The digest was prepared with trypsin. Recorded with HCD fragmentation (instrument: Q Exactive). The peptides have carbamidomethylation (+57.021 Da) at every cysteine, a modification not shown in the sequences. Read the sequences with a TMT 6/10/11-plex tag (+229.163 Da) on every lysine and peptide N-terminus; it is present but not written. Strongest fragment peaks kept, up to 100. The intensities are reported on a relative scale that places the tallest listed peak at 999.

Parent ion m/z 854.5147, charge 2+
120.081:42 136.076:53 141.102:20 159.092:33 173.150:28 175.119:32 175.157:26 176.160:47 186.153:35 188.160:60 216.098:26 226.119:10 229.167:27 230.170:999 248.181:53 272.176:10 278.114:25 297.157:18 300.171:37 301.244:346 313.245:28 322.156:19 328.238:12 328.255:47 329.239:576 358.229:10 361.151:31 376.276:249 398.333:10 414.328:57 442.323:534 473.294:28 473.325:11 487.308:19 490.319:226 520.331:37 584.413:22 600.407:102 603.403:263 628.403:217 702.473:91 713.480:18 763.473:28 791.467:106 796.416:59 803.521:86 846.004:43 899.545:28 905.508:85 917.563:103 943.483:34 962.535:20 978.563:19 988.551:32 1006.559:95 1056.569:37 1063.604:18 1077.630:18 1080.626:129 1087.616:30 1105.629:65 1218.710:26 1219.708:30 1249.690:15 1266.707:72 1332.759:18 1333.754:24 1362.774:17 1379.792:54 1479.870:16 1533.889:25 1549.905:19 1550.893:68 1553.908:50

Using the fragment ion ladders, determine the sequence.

Precursor m/z 854.5147, charge 2+, neutral mass 1707.015 Da.

The y series goes from the C-terminus, and its starting value is water plus a proton (19.018):
y1 376.276: +357.258 = K(+229.16)
y2 490.319: +114.043 = N
y3 603.403: +113.084 = L/I
y4 702.473: +99.070 = V
y5 803.521: +101.048 = T
y6 917.563: +114.042 = N
y7 1080.626: +163.063 = Y
y8 1266.707: +186.081 = W
y9 1379.792: +113.085 = L/I
Last y ion to whole peptide (MH+): 328.23 = V with the terminal +229.16

The b ladder begins at 1.007 (a proton) and is read from the N-terminus:
b1 329.239: +328.232 = V with the terminal +229.16
b2 442.323: +113.084 = L/I
b3 628.403: +186.080 = W
b4 791.467: +163.064 = Y
b5 905.508: +114.041 = N
b6 1006.559: +101.051 = T
b7 1105.629: +99.070 = V
b8 1218.710: +113.081 = L/I
b9 1332.759: +114.049 = N
Beyond the last b ion, up to the whole peptide (MH+, less water): 357.25 = K(+229.16)

The matching peptide is VLWYNTVLNK; 1707.013 Da is its calculated mass. Caveat: nothing in these steps tells L from I.

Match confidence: 99%
Interpreted peaks: 136.076 -> Imm-Y, 159.092 -> Imm-W, 216.098 -> int. NT, 230.170 -> tag ion, 272.176 -> int. LW-CO, 278.114 -> int. YN, 300.171 -> int. LW, 301.244 -> a1, 329.239 -> b1, 376.276 -> y1, 414.328 -> a2, 442.323 -> b2, 473.294 -> y2-NH3, 490.319 -> y2, 600.407 -> a3, 603.403 -> y3, 628.403 -> b3, 702.473 -> y4, 763.473 -> a4, 791.467 -> b4, 803.521 -> y5, 846.004 -> precursor-NH3++, 899.545 -> y6-H2O, 905.508 -> b5, 917.563 -> y6, 978.563 -> a6, 988.551 -> b6-H2O, 1006.559 -> b6, 1063.604 -> y7-NH3, 1077.630 -> a7, 1080.626 -> y7, 1087.616 -> b7-H2O, 1105.629 -> b7, 1218.710 -> b8, 1219.708 -> b8 isotope, 1249.690 -> y8-NH3, 1266.707 -> y8, 1332.759 -> b9, 1333.754 -> b9 isotope, 1362.774 -> y9-NH3, 1379.792 -> y9